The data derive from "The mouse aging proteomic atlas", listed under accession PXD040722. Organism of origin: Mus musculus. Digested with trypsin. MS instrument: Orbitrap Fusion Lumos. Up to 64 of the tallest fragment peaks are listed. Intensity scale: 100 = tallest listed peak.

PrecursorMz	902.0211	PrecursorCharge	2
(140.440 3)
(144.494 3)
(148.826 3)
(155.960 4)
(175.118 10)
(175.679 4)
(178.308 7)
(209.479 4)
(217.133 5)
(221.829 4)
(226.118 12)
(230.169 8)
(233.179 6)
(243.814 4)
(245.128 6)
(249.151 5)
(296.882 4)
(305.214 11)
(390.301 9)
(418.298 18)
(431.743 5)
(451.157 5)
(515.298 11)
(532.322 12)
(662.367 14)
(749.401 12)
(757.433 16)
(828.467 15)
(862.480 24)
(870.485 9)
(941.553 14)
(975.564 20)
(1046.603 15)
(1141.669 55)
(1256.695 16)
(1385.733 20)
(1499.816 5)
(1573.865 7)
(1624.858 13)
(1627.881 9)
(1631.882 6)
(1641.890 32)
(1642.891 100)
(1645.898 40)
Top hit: (+304.21)-LEDSLLAPQPFLR, probability 99%
PTMs: a TMTpro tag on the N-terminus | Molecular formula: C77[13C]7H136N18[15N]2O23 | Theoretical neutral mass: 1802.0263 Da | Organism: Mus musculus | Precursor neutral mass: 1802.028 Da
Fragment ions: y1 (175.12), internal-PF-28 (217.13), internal-PQ (226.12), internal-PF (245.13), whole tag (305.21), a1 (390.30), b1 (418.30), y4-17 (515.30), y4 (532.32), b3 (662.37), b4 (749.40), y6 (757.43), y7 (828.47), b5 (862.48), y8 (941.55), b6 (975.56), b7 (1046.60), y10 (1141.67), y11 (1256.70), y12 (1385.73)